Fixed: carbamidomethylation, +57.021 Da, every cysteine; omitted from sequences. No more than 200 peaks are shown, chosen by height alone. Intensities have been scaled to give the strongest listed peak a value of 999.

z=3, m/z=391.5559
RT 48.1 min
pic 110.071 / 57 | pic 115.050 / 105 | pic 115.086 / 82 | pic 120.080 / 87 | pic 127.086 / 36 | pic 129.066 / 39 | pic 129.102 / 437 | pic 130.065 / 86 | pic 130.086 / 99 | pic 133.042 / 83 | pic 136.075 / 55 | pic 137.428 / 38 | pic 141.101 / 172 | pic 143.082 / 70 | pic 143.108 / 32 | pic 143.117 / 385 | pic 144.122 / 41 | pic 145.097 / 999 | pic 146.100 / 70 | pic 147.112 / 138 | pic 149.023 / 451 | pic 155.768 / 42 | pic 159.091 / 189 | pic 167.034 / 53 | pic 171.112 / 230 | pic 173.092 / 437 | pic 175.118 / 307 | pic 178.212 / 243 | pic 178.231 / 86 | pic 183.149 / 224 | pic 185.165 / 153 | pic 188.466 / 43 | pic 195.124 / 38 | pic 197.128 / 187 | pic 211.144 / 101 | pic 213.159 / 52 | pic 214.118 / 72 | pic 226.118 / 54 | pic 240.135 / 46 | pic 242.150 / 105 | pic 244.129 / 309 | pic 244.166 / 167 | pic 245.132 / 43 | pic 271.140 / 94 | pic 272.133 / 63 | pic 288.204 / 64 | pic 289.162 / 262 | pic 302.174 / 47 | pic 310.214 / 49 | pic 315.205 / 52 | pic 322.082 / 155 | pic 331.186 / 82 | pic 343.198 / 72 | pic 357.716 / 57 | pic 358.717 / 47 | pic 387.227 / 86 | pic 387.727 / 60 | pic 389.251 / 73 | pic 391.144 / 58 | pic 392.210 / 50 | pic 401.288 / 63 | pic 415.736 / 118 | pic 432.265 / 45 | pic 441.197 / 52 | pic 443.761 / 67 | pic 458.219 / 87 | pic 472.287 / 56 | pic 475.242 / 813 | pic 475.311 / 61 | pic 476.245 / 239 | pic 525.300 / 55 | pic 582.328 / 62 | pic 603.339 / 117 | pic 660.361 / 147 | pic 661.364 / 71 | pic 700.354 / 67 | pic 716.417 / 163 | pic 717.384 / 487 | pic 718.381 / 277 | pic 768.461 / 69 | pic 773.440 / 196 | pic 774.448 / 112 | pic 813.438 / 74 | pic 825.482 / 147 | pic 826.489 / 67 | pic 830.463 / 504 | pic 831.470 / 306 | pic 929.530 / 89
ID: TAAVLK[GG]WNR
P(correct): 99%
Mods: a diglycine remnant of ubiquitin on K6
Error: -0.3 ppm
Bond coverage: 7 of 8
Protein match: E3 ubiquitin-protein ligase RNF213 (RNF213, Q63HN8)
Taxon: Homo sapiens
Peak assignments: 175.12 (y1), 289.16 (y2), 475.24 (y3), 717.38 (y4), 830.46 (y5), 415.74 (y5 2+), 929.53 (y6), 173.09 (b2), 244.13 (b3), 343.20 (b4), 272.13 (y2-NH3), 458.22 (y3-NH3), 700.35 (y4-NH3), 813.44 (y5-NH3), 226.12 (b3-H2O), 145.10 (a2), 315.21 (a4), 115.09 (int AA-CO), 143.08 (int AA), 143.12 (int AV-CO), 171.11 (int AV), 185.17 (int VL-CO), 213.16 (int VL), 242.15 (int AAV), 159.09 (immonium W), 144.12 (int AV-CO isotope), 146.10 (a2 isotope), 245.13 (b3 isotope), 476.25 (y3 isotope), 718.38 (y4 isotope), 831.47 (y5 isotope)

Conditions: The sample was taken from Homo sapiens. Experimental condition: strain: HEK293T; material: cells; genotype: mysterin RZ finger mutant (H4509A) overexpression; extract: K-ε-GG ubiquitin remnant peptide enrichment. Peptides were generated by digestion with trypsin. Which instrument and fragmentation? Orbitrap Fusion Lumos and HCD.